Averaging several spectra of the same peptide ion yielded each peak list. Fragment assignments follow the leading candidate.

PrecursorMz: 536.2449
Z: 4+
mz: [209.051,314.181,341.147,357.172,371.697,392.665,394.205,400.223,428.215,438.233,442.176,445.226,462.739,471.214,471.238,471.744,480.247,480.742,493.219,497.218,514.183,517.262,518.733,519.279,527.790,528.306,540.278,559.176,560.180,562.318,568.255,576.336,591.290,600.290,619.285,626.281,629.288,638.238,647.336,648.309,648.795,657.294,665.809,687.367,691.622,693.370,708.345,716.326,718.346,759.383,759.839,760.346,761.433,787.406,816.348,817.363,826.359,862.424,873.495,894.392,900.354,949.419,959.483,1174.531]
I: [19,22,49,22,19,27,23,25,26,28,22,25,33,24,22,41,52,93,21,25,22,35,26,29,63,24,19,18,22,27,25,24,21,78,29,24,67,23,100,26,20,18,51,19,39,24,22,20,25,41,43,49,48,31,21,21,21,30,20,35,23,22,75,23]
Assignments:
* 341.147 = b6++
* 371.697 = y5++
* 400.223 = y3+
* 462.739 = y7-H2O++
* 471.744 = y7++
* 493.219 = b4+
* 591.290 = y9-H2O++
* 600.290 = y9++
* 657.294 = y10-NH3++
* 665.809 = y10++
* 759.839 = y12++
* 760.346 = y12++ isotope
* 816.348 = y13-H2O++
Hits:
  AFHHMGMMEQEAWRPQR	99%
PTMs: none
Calculated mass: 2140.9506 Da
Bond coverage: 8 of 16
Order not shown by the fragments: A1-H4, E9-Q10, E11-A12, W13-R14, P15-R17

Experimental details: The biological material was derived from Zea mays. Peptides were fragmented with CID.